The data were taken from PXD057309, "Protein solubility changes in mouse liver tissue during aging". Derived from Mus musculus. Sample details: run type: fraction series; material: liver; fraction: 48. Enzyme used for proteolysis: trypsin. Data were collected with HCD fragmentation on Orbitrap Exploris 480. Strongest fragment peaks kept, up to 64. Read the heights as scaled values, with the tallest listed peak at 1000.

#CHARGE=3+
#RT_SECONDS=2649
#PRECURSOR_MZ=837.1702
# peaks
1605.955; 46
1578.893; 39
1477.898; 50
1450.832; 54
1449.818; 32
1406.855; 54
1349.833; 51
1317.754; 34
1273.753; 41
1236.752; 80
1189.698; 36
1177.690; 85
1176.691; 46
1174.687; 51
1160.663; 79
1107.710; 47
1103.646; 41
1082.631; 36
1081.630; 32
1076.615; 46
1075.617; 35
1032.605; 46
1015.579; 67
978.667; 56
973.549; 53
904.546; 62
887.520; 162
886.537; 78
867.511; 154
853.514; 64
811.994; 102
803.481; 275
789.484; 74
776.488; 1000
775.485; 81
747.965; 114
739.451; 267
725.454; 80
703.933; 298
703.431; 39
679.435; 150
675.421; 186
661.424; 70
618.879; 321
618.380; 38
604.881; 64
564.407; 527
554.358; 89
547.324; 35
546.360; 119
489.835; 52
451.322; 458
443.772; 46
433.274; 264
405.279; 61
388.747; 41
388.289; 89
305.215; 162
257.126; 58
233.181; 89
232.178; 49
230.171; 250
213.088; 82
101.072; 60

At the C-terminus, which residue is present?
K = lysine.

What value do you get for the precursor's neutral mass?
2508.489 Da, which is the difference m/z − 1.00728 multiplied by 3.

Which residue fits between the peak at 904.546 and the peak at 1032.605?
The gap is 128.059, which matches glutamine (Q), residue mass 128.059.

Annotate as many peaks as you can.
- y1, 451.32
- y2, 564.41
- y3, 679.44
- y4, 776.49
- y4++, 388.75
- y5, 904.55
- y6, 1032.61
- y7, 1103.65
- y8, 1160.66
- y9, 1273.75
- b1, 433.27
- b2, 546.36
- b3, 978.67
- b3++, 489.84
- b4, 1107.71
- b4++, 554.36
- b5, 1236.75
- b5++, 618.88
- b6, 1349.83
- b6++, 675.42
- b7, 1406.86
- b7++, 703.93
- b8, 1477.90
- b8++, 739.45
- b9, 1605.96
- b9++, 803.48
- b10++, 867.51
- b12++, 973.55
- y3-H2O, 661.42
- y5-H2O, 886.54
- y5-NH3, 887.52
- y5-H2O++, 443.77
- y6-NH3, 1015.58
- a1, 405.28
- PD internal, 213.09
- QQ internal, 257.13
- Imm-Q, 101.07
- intact tag, 305.22

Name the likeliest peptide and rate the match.
  [TMTpro]-QLK[TMTpro]EELGAQQPDLK[TMTpro] (99%)

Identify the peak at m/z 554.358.
That peak, m/z 554.358, is b4++: the first 4 residues (QLKE), charge 2+.

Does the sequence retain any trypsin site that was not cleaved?
Total missed: 1 (after K3).

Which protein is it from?
Sepiapterin reductase (Spr, Q64105), residues 50 to 63.

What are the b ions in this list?
b1, b2, b3, b4, b5, b6, b7, b8, b9, b10 and b12.